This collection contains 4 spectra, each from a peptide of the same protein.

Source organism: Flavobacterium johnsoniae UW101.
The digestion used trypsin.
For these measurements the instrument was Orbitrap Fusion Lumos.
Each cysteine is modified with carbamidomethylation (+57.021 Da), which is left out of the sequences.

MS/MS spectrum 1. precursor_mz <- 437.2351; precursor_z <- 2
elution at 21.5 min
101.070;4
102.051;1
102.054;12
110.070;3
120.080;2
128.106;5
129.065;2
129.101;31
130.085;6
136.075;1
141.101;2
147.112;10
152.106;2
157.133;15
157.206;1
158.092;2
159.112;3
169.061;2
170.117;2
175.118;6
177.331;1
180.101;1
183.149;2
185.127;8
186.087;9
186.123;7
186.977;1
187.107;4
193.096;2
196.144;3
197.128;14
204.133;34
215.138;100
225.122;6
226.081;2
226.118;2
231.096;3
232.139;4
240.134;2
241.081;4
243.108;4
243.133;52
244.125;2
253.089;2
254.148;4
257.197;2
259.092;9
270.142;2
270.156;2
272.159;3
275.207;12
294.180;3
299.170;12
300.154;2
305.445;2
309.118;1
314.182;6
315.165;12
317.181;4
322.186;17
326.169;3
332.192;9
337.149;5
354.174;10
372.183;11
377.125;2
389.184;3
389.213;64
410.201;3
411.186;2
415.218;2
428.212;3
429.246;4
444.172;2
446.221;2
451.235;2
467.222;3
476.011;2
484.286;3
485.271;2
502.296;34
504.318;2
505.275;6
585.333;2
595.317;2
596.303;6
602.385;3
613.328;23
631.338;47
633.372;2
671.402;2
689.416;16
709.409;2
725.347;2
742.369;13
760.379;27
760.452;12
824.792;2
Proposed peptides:
1. LEEIGQGK: secure
Fragment annotation:
215.14	a2
389.21	y4
243.13	b2
631.34	y6
204.13	y2
502.30	y5
129.10	y1-H2O
760.38	y7
613.33	y6-H2O
742.37	y7-H2O
315.17	y3-NH3
299.17	IGQ internal
102.05	immonium E
147.11	y1
186.09	GQ internal
332.19	y3
259.09	EE internal
186.12	y2-H2O
225.12	b2-H2O
314.18	y3-H2O
130.09	y1-NH3
101.07	immonium Q
243.11	GQG internal
241.08	EE-H2O internal
187.11	y2-NH3
428.21	EIGQ internal
231.10	EE-CO internal
485.27	y5-NH3
300.15	EIG internal
158.09	GQ-CO internal
Likely co-fragmented peptide: LASVLDKK (2+, m/z 437.27): b2 185.13, b3 272.16, y2 275.21, y5 602.39, y6 689.42, y7 760.45

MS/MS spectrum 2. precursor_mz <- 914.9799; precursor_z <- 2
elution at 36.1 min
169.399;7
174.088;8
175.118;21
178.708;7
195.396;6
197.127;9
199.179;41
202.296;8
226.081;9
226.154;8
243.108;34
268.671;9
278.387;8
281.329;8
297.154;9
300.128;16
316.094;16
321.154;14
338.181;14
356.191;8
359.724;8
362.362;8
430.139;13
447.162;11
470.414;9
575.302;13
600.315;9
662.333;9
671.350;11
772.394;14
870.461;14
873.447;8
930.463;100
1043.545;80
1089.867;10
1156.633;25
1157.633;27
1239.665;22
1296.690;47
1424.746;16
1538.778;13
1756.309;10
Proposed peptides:
1. LINQGM(ox)ILGTTAYVYR: secure
Fragment annotation:
930.46	y8
1043.55	y9
1296.69	y12-CH4SO
199.18	a2
243.11	NQ internal
1157.63	y10 13C
1156.63	y10
1239.67	y11-CH4SO
175.12	y1
1424.75	y13-CH4SO
300.13	NQG internal
772.39	y6
321.15	y2-NH3
338.18	y2
671.35	y5
447.16	NQGM(ox) internal
600.32	y4
873.45	y7
356.19	INQ internal

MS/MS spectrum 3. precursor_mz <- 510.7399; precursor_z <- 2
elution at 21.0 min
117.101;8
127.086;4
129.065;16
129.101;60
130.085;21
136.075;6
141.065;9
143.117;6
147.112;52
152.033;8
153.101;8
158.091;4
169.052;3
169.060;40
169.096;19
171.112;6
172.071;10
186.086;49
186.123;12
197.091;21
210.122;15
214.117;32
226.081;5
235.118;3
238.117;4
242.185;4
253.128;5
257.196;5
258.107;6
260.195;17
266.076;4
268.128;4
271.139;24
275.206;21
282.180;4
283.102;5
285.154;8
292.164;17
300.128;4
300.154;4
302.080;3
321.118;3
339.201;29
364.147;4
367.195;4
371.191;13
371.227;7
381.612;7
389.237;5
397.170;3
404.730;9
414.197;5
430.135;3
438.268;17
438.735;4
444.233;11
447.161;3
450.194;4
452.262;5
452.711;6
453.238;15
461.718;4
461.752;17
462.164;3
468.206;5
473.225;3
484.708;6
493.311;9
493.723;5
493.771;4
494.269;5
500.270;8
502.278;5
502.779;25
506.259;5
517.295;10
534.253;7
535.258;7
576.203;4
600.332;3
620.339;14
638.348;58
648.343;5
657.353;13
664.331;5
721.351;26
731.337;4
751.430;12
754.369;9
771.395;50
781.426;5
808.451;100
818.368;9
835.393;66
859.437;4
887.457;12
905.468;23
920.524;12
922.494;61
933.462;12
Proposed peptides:
1. GQNGM(ox)QEIK: secure
Fragment annotation:
835.39	y7
129.10	y1-H2O
147.11	y1
771.40	y7-CH4SO
186.09	b2
169.06	b2-NH3
721.35	y6
130.09	y1-NH3
260.20	y2
657.35	y6-CH4SO
371.19	QEI internal
517.30	y4
818.37	y7-NH3
500.27	y4-NH3
371.23	y3-H2O
389.24	y3
664.33	y5
283.10	b3-NH3
242.19	y2-H2O
158.09	a2
300.13	b3
600.33	y5-CH4SO
447.16	QNGM(ox) internal
473.23	y8-H2O^2+
462.16	GM(ox)QE internal

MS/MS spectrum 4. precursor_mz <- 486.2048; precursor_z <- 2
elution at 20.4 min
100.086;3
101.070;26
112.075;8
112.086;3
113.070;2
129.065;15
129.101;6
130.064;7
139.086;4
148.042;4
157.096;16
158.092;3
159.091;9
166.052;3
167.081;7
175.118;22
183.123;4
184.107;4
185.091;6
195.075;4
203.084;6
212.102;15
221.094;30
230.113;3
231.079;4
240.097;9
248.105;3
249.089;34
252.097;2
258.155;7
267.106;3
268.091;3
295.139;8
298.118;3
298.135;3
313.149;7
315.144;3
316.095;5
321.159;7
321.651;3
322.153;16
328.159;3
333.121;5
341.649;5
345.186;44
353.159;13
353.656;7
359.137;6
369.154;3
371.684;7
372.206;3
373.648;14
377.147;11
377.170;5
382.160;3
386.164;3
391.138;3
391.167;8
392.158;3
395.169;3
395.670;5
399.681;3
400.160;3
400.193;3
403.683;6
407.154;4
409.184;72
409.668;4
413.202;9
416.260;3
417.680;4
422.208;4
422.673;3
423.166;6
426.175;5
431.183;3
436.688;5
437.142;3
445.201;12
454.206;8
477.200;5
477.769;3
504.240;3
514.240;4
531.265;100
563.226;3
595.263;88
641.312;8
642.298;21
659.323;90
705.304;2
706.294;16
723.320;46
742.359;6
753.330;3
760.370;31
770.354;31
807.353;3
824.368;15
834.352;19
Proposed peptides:
1. M(ox)TQWSM(ox)R: secure
Fragment annotation:
531.27	y4-CH4SO
659.32	y5-CH4SO
595.26	y4
409.18	y3
723.32	y5
345.19	y3-CH4SO
249.09	b2
760.37	y6-CH4SO
221.09	a2
101.07	immonium Q
175.12	y1
706.29	y5-NH3
322.15	y2
824.37	y6
353.16	y5-H2O^2+
377.15	b3
159.09	immonium W
454.21	precursor-CH4SO^2+
258.16	y2-CH4SO
313.15	b3-CH4SO
185.09	b2-CH4SO
403.68	y6-H2O^2+
359.14	b3-H2O
477.20	precursor-H2O^2+
231.08	b2-H2O
158.09	y1-NH3
298.14	y4^2+
112.09	immonium R-NH3
563.23	b4
392.16	y3-NH3
705.30	y5-H2O

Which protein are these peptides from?
Leucine--tRNA ligase (leuS, A5FMG2).

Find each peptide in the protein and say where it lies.
MTQWSMR (256-262), GQNGMQEIK (423-431), LEEIGQGK (474-481), LINQGMILGTTAYVYR (647-662).

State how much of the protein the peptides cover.
Coverage by residue: 40 of 954 (4%).